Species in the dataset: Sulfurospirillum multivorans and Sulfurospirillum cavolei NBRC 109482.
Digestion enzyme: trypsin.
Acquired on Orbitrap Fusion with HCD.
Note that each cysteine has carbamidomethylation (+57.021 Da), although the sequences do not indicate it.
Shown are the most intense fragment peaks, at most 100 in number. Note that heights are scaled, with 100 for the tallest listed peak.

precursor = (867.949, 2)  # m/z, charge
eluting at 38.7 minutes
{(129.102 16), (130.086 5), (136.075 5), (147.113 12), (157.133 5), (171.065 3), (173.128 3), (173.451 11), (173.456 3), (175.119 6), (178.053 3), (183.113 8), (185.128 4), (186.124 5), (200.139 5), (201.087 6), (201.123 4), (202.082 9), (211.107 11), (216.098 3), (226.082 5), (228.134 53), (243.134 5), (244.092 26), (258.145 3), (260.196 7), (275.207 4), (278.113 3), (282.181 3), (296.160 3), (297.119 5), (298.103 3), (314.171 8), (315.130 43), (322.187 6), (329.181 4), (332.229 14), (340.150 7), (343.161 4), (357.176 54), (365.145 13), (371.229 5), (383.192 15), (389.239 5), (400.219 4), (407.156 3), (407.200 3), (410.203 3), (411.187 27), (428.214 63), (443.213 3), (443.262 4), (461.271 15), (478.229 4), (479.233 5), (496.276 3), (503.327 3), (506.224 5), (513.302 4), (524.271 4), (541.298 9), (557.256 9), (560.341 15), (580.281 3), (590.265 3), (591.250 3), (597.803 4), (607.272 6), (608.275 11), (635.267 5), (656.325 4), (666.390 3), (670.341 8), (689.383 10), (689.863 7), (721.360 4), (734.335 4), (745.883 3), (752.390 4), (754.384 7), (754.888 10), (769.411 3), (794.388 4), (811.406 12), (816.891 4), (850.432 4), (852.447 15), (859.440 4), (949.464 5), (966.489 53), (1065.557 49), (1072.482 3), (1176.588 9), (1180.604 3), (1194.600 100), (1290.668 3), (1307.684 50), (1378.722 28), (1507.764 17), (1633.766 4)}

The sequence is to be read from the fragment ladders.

With a charge of 2+, the precursor at m/z 867.949 amounts to 1733.883 Da as a neutral molecule.

The y ions, taken from the C-terminus, build up from water plus a proton (19.018):
y1 147.113: +128.095 = K
y2 275.207: +128.094 = K
y3 332.229: +57.022 = G
y4 461.271: +129.042 = E
y5 560.341: +99.070 = V
y6 689.383: +129.042 = E
y7 852.447: +163.064 = Y
y8 966.489: +114.042 = N
y9 1065.557: +99.068 = V
y10 1194.600: +129.043 = E
y11 1307.684: +113.084 = L/I
y12 1378.722: +71.038 = A
y13 1507.764: +129.042 = E
Last y -> MH+ (whole peptide): 227.13 = a gap that could be A + R, or L/I + N, or Q + V

b ions read from the N-terminal end; the starting point is a proton (1.007):
b2 228.134: +227.127 = a gap that could be A + R, or L/I + N, or Q + V
b3 357.176: +129.042 = E
b4 428.214: +71.038 = A
b5 541.298: +113.084 = L/I
b6 670.341: +129.043 = E
b7 769.411: +99.070 = V

Partial sequence: [227.127]EALEVNYEVEGKK. Mass does not tell L from I, so L stands for either.

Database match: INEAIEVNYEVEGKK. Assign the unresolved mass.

227.127 = IN (calculated 227.127)
Total: 1733.884 Da calculated, 1733.883 Da from the precursor.

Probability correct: 0.99
Explained peaks:
  147.113 y1+
  275.207 y2+
  332.229 y3+
  461.271 y4+
  560.341 y5+
  689.383 y6+
  852.447 y7+
  966.489 y8+
  1065.557 y9+
  1194.600 y10+
  597.803 y10++
  1307.684 y11+
  1378.722 y12+
  689.863 y12++
  1507.764 y13+
  754.384 y13++
  811.406 y14++
  228.134 b2+
  357.176 b3+
  428.214 b4+
  541.298 b5+
  670.341 b6+
  769.411 b7+
  129.102 y1-H2O+
  130.086 y1-NH3+
  443.262 y4-H2O+
  949.464 y8-NH3+
  1176.588 y10-H2O+
  1290.668 y11-NH3+
  211.107 b2-NH3+
  340.150 b3-NH3+
  410.203 b4-H2O+
  411.187 b4-NH3+
  524.271 b5-NH3+
  200.139 a2+
  329.181 a3+
  400.219 a4+
  513.302 a5+
  859.440 parent-NH3++
  157.133 int AI-CO
  185.128 int AI
  186.124 int GK
  201.087 int EA
  216.098 int NE-CO
  226.082 int NE-H2O
  243.134 int IE
  244.092 int NE
  278.113 int NY
  296.160 int EAI-H2O
  297.119 int NEA-H2O
  314.171 int EAI
  315.130 int NEA
  343.161 int EVN
  407.156 int NYE
  443.213 int EAIE
  506.224 int EVNY
  136.075 immonium Y
  754.888 y13++ M+1